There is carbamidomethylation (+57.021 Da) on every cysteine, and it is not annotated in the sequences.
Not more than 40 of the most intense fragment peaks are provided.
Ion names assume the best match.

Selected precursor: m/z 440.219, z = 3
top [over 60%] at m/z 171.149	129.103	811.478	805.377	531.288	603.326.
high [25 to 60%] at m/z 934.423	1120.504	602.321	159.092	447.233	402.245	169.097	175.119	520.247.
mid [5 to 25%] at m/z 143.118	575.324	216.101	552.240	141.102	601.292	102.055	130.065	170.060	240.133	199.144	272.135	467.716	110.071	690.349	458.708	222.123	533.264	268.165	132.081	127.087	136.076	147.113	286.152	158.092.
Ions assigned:
mz,ion
175.119,y_1 +R
447.233,y_4 +GNT
575.324,y_5 +K
690.349,y_6 +D
805.377,y_7 +D
934.423,y_8 +E
467.716,y_8++
1120.504,y_9 +W
199.144,b_2 +VV
158.092,y_1-NH3
458.708,y_8-H2O++
552.240,y_9-NH3++
171.149,a_2
102.055,imm(E)
159.092,imm(W)
Match: VVWEDDKGNTR (99%)
Modifications: none | Matched intensity: 44% | Bonds covered: 7 of 10 | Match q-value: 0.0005 | Protein: Glutamate dehydrogenase (BJF96_g5908, A0A2J8CWT2) | Position in protein: 51-61 | Protein's organism: Verticillium dahliae

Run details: organism=Verticillium dahliae JR2. Conditions of this sample: strain: JR2; material: mycelium; medium: potato dextrose medium; time: 72 h growth; extract: GFP-Trap affinity pull-down. The digest was prepared with trypsin. Mass spectrometer used: Q Exactive HF. Fragments with a clear isotope pattern were recalculated as singly charged ions.